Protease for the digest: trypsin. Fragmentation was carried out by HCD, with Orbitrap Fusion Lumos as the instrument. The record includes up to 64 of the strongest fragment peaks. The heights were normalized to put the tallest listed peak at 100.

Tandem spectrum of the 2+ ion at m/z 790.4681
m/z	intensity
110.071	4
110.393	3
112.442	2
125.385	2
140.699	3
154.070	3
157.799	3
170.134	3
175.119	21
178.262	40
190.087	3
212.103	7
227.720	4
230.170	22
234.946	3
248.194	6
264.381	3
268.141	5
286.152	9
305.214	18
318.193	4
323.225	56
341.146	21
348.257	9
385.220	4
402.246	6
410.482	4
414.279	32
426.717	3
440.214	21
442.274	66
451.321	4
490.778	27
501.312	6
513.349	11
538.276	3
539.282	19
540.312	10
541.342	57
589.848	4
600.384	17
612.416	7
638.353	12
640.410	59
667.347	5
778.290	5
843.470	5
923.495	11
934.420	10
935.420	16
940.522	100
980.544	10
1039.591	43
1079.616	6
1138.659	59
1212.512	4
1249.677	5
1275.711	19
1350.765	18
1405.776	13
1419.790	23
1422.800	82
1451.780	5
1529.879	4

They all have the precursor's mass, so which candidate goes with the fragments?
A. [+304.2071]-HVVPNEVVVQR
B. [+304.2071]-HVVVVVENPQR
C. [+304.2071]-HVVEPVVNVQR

A fits best.

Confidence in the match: very high, 99%
Fragment ions: y1 (175.119); y3 (402.246); y4 (501.312); y5 (600.384); y7 (843.470); y8 (940.522); y9 (1039.591); y10 (1138.659); b1 (442.274); b2 (541.342); b3 (640.410); b6 (980.544); b6(2+) (490.778); b7 (1079.616); b7(2+) (540.312); b8(2+) (589.848); y2-17 (286.152); y3-17 (385.220); y8-17 (923.495); a1 (414.279); a2 (513.349); a3 (612.416); int PN (212.103); int PNE (341.146); int VPNE (440.214); int PNEVV (539.282); int PNEVVV (638.353); imm. H (110.071); whole tag (305.214)